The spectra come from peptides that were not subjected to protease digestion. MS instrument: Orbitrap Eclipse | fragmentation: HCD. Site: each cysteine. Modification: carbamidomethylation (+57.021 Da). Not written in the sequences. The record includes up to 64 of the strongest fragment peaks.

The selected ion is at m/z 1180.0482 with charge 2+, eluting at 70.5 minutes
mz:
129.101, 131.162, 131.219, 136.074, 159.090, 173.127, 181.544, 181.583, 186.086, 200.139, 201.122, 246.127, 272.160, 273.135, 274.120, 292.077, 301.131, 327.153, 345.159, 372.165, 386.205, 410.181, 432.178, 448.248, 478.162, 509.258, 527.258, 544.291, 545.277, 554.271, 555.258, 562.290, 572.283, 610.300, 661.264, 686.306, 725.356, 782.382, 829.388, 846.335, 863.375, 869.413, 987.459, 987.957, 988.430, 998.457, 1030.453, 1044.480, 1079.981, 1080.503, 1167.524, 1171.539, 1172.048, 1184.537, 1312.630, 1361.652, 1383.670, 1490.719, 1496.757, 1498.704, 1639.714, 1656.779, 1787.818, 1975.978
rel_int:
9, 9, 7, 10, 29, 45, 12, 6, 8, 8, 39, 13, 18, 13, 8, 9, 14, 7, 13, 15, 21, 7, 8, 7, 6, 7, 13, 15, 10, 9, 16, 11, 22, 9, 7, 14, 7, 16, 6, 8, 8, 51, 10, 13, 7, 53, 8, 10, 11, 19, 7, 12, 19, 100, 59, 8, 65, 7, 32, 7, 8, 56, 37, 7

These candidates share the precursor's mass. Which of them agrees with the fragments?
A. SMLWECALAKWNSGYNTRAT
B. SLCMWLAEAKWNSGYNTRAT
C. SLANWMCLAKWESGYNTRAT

C.

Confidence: secure
Labelled peaks:
136.074: imm(Y)
159.090: imm(W)
173.127: a2
186.086: internal AN
200.139: internal AK
201.122: b2
246.127: internal CL-CO
272.160: b3
273.135: internal NW-CO
274.120: internal CL
292.077: internal MC
301.131: internal NW
345.159: internal CLA
372.165: internal ANW
386.205: b4
448.248: y4
478.162: internal WMC
544.291: y5-H2O
545.277: y5-NH3
554.271: b5-H2O
555.258: b5-NH3
562.290: y5
572.283: b5
686.306: b6-NH3
725.356: y6
782.382: y7
846.335: b7-NH3
869.413: y8
987.459: y16^2
987.957: y16^2 M+1
998.457: y9
1030.453: b9-NH3
1044.480: y17^2
1079.981: y18^2
1167.524: y10-NH3
1171.539: p-NH3^2
1172.048: p-NH3^2 M+1
1184.537: y10
1312.630: y11
1361.652: b11
1383.670: y12
1490.719: b12
1496.757: y13
1656.779: y14
1787.818: y15